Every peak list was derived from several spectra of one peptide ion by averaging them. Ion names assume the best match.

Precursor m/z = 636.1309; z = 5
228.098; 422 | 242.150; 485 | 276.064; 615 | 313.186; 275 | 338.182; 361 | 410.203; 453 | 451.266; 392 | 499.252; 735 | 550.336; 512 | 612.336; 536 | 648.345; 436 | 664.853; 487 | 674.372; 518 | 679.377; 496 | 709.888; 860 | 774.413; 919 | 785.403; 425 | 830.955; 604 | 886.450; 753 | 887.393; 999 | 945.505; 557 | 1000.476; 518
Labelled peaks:
b9: 887.393
y13++: 774.413
y12++: 709.888
b6: 499.252
C[Carbamidomethyl]D internal: 276.064
y14++: 830.955
y17++: 945.505
b7: 612.336
y11++: 674.372
b10: 1000.476
y4: 550.336
y5: 679.377
b3: 242.150
b5-H2O: 410.203
y3: 451.266
y2: 338.182
b4: 313.186
Proposed sequence: AGLADAIC[Carbamidomethyl]DLVSTGATLEANGLREVEVIYR
Confidence: firm
Elemental formula: C136H226N38O47S; Protein: ATP phosphoribosyltransferase (hisG, P60757); Location: 161-190; Stretches of unproven order: A1-L3, D5-A6, C8-D9, V11-T13, G14-T16, N20-V25, Y29-R30

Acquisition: The sample under study is from Escherichia coli. Fragmentation was carried out by HCD.